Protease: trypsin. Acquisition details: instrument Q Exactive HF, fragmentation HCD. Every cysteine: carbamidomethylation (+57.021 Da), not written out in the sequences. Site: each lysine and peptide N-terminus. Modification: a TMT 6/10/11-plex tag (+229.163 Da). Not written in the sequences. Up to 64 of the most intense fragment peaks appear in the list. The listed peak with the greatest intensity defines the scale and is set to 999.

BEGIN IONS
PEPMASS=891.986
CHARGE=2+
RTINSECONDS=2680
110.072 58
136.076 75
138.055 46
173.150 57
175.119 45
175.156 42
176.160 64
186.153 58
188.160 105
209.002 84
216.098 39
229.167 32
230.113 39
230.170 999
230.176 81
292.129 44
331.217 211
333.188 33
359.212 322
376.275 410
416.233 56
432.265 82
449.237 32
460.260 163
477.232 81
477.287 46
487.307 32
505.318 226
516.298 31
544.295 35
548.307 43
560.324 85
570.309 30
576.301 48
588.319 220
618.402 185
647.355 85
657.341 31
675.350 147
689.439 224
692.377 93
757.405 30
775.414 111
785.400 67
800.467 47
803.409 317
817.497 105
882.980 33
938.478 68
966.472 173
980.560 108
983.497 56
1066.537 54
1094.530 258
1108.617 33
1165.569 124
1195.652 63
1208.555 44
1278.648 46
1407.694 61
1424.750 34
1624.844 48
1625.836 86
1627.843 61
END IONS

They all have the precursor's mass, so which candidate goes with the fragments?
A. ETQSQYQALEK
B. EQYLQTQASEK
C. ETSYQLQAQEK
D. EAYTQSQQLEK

ETQSQYQALEK, labeled A.

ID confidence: near certain, 99%
Ions assigned:
136.076  imm. Y
216.098  internal-QS
230.113  internal-TQ
230.170  whole tag
292.129  internal-QY
331.217  a1
359.212  b1
376.275  y1
432.265  a2
460.260  b2
487.307  y2-18
505.318  y2
560.324  a3
570.309  b3-18
588.319  b3
618.402  y3
647.355  a4
657.341  b4-18
675.350  b4
689.439  y4
775.414  a5
785.400  b5-18
800.467  y5-17
803.409  b5
817.497  y5
882.980  parent-18(2+)
938.478  a6
966.472  b6
980.560  y6
1066.537  a7
1094.530  b7
1108.617  y7
1165.569  b8
1195.652  y8
1278.648  b9
1407.694  b10
1424.750  y10